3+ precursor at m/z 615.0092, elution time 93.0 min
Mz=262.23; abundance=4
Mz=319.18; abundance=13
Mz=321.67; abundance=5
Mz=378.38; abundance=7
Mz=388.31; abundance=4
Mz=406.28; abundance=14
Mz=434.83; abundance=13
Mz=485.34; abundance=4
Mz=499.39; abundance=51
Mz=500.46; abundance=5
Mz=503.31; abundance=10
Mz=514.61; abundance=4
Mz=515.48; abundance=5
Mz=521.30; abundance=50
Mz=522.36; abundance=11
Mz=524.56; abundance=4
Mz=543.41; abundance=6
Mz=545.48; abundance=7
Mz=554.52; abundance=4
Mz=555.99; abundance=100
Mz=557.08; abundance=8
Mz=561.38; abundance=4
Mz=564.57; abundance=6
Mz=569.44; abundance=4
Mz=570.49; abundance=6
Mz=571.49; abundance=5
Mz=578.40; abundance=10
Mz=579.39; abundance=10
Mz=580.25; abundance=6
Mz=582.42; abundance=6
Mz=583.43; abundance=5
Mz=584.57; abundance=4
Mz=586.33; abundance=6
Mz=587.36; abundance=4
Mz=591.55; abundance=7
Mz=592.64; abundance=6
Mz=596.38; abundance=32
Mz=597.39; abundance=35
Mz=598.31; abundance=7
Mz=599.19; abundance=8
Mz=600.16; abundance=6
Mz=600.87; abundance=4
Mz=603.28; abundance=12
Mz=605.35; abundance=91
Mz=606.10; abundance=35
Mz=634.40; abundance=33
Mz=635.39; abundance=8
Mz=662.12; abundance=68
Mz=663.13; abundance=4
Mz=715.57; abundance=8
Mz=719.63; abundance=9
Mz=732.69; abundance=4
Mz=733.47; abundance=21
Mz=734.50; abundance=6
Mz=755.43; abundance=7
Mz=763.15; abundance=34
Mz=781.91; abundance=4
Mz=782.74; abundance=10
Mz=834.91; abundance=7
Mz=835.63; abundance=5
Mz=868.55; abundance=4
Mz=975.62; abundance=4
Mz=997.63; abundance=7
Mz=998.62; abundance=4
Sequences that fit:
- [+229.1629]-GGSNPLLELVLDSGSR, 0.99
Modified residues: a TMT 6/10/11-plex tag on the N-terminus; Molecular formula: C76[13C]4H136N21[15N]O27; Intensity explained: 68%; Bonds covered: 9 of 15; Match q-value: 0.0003; Precursor neutral mass: 1842.006 Da; Residues whose order the peaks leave open: G1-L6, S15-R16
Explained peaks:
mz,ion
262.23,y2
319.18,y3
388.31,y4-H2O
406.28,y4
434.83,b7²⁺
499.39,b8²⁺
503.31,y5-H2O
521.30,y5
522.36,y5 iso1
555.99,b9²⁺
596.38,b10-H2O²⁺
605.35,b10²⁺
634.40,y6
635.39,y6 iso1
662.12,b11²⁺
719.63,b12²⁺
733.47,y7
734.50,y7 iso1
755.43,b6
763.15,b13²⁺
782.74,b14-H2O²⁺
868.55,b7
975.62,y9
997.63,b8
998.62,b8 iso1

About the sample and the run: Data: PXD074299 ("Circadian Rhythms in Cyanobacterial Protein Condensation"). Sample origin: Synechococcus elongatus PCC 7942 = FACHB-805. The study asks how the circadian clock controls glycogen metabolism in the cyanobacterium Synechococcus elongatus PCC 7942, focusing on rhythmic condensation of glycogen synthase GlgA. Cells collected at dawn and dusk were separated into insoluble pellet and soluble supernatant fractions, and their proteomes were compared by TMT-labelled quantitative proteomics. Pellet and supernatant proteins chloroform-methanol extracted, trypsin digested, TMT labelled and fractionated; nano C18 Reprosil column, 180 min ACN gradient, Orbitrap Fusion Lumos DDA top20 HCD. Sample conditions: strain: PCC 7942; time: dawn; extract: insoluble pellet fraction. The proteins were cleaved with trypsin. Instrument = Orbitrap Fusion Lumos; fragmentation = CID. Low-resolution MS/MS; allow 0.5 m/z on fragment masses.